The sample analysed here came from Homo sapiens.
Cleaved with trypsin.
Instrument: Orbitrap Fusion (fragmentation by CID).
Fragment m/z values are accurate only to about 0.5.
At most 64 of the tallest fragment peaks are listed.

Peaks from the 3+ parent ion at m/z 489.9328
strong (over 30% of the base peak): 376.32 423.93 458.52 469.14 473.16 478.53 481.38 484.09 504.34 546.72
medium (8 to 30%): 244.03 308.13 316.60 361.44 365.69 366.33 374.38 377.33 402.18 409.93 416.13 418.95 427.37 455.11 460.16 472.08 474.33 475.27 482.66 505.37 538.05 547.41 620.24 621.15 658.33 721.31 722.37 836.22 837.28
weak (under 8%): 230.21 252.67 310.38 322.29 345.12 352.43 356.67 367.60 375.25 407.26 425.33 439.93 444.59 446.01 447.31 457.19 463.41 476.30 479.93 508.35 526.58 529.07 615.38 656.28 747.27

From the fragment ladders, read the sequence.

The precursor is at m/z 489.9328, its charge is 3+, and its neutral mass is 1466.777 Da.

Here is the y series, read from the C-terminus and starting from water plus a proton (19.018):
y1 376.32: +357.30 = K(+229.16)
y2 504.34: +128.02 = Q
y4 747.27: +242.93 = maybe D + Q, or E + N, or G + W, or R + S; order not shown
Last y ion to MH+: 720.51 = residues left unassigned

b ions in order from the N-terminus, measured from a proton (1.007):
b1 345.12: +344.11 = D with the terminal +229.16
b2 473.16: +128.04 = Q
b3 620.24: +147.08 = F
b4 721.31: +101.07 = T
b5 836.22: +114.91 = D
Subtract the last b ion from the whole peptide (MH+, less water): 613.55 = residues left unassigned

b 836.22 plus y 504.34 differs from the neutral mass plus two protons by 128.23 = Q

The peptide [+229.1629]-DQFTDQQK[+229.1629] is the match, with a theoretical mass of 1466.777 Da.

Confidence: near certain
Identified fragments:
y1	376.32
y2	504.34
y2++	252.67
y3++	316.60
y4	747.27
y4++	374.38
b1	345.12
b2	473.16
b3	620.24
b4	721.31
b4++	361.44
b5	836.22
b5++	418.95
b6++	482.66
b7++	546.72
y3-NH3	615.38
b2-H2O	455.11
parent-H2O+++	484.09
y1 iso1	377.33
b2 iso1	474.33
y2 iso1	505.37